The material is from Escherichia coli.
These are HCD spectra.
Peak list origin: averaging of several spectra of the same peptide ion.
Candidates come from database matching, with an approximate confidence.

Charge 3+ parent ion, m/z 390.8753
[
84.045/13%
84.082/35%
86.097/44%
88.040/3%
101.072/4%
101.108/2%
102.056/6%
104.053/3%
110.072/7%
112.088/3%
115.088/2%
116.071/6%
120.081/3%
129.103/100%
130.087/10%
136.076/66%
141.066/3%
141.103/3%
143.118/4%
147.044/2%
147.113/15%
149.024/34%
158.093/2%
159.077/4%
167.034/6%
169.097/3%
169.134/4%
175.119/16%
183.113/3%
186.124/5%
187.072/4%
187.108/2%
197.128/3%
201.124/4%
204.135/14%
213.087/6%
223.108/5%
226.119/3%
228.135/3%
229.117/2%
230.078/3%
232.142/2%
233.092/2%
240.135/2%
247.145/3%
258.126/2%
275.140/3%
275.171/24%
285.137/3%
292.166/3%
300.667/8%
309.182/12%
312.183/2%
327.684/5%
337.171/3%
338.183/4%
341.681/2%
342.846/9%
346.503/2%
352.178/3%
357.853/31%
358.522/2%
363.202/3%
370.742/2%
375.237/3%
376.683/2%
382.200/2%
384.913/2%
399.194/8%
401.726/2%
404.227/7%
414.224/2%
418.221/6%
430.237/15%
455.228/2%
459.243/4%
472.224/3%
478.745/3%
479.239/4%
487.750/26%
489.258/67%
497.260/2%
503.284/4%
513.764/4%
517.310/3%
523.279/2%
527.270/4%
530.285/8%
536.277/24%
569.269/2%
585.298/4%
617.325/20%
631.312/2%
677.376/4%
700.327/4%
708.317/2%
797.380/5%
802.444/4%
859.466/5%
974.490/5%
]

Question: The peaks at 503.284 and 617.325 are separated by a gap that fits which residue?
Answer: Between the peaks lies a gap of 114.041, matching asparagine (N), for which the residue mass is 114.043.

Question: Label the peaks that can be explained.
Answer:
129.10,y1-H2O
86.10,imm(L/I)
84.08,imm(K-NH3)
357.85,y10^3
487.75,y9^2
275.17,y3
536.28,y10^2
617.33,y6
147.11,y1
204.14,y2
130.09,y1-NH3
186.12,y2-H2O
974.49,y9
169.13,a2
479.24,y9-NH3^2
527.27,y10-H2O^2
503.28,y5
88.04,imm(D)
478.75,y9-H2O^2
197.13,b2
455.23,internal PNGK[Carboxymethyl]
569.27,internal PNGK[Carboxymethyl]N
187.11,y2-NH3
101.11,imm(K)

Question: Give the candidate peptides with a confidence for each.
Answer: VPNGK[Carboxymethyl]NLDAGK, 0.99